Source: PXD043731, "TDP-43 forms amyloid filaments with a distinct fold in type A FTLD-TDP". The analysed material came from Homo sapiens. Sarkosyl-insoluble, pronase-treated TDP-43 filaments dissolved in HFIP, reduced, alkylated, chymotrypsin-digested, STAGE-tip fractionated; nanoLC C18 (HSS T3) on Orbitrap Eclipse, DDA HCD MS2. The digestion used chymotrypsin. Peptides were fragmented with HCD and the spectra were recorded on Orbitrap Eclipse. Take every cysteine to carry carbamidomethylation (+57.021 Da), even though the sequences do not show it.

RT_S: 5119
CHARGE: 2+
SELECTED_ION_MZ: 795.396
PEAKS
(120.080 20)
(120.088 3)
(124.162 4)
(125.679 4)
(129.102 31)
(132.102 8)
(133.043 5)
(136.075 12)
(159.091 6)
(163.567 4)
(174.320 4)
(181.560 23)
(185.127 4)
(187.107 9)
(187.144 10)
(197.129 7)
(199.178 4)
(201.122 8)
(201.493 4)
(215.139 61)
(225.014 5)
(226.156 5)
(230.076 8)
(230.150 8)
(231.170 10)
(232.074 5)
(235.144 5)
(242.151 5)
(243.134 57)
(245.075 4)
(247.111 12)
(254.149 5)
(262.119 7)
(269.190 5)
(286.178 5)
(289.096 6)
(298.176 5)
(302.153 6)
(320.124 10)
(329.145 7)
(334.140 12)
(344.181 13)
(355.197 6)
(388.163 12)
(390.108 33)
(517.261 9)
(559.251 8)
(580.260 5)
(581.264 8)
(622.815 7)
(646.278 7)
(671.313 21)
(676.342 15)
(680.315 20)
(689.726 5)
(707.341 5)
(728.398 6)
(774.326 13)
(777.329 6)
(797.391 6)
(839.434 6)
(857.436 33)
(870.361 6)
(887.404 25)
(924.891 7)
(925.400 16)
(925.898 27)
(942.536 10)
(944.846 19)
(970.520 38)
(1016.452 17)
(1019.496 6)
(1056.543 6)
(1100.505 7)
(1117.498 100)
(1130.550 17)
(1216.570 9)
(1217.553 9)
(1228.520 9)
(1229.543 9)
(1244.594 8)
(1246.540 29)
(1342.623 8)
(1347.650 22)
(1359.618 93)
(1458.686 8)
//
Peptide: IETELRDICNDVL, 0.99
Mods: only the fixed ones
Formula: C66H112N18O25S
Monoisotopic mass: 1588.7767 Da
Protein match: 14-3-3 protein zeta/delta (YWHAZ, P63104)
Residues: 86-98
Taxon: Homo sapiens
Measured neutral mass: 1588.777 Da
Specificity: one end was not made by the enzyme
Order taken from the database: I1-E2, E4-D7
Fragment assignments:
132.102	y1
133.043	imm C(cam)
215.139	a2
231.170	y2
243.134	b2
329.145	int. NDV
344.181	b3
388.163	int. ICN
390.108	int. CND
671.313	b11-18(2+)
680.315	b11(2+)
857.436	b7
970.520	b8
1130.550	b9
1244.594	b10
1347.650	y11
1359.618	b11
1458.686	b12